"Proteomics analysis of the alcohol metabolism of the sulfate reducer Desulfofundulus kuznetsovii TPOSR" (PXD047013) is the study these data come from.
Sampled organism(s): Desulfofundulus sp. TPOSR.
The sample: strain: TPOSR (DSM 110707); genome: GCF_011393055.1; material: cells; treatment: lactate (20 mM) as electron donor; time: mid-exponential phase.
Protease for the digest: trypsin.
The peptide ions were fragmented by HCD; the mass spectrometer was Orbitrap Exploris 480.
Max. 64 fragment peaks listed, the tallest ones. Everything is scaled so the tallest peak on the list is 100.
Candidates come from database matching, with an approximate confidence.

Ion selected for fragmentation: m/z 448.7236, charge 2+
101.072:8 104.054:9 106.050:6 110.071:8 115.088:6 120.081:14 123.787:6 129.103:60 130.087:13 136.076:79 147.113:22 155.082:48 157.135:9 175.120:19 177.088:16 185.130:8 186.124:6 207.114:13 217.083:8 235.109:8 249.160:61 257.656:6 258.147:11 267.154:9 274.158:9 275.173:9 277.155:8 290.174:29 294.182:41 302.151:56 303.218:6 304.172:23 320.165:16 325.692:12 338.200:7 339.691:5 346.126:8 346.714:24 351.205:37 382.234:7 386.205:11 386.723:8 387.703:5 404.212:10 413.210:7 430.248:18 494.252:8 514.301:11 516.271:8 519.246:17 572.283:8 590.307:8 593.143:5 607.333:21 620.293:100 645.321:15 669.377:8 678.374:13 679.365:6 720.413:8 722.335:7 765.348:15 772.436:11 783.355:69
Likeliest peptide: IYTDEQK
Confidence in the match: 99%
Runners-up: nothing close
Modifications: none
Calculated mass: 895.4287 Da
Intensity explained: 44%
Observed mass: 895.433 Da
Peptide ends: one end was not made by the enzyme
Residues the ladder does not order: none
Assigned peaks: 620.29 y5, 136.08 Imm-Y, 783.36 y6, 249.16 a2, 129.10 y1-H2O, 147.11 y1, 519.25 y4, 765.35 y6-H2O, 130.09 y1-NH3, 258.15 y2-NH3, 386.21 y3-H2O, 404.21 y3, 275.17 y2, 101.07 Imm-Q, 277.16 b2, 346.13 int(TDE)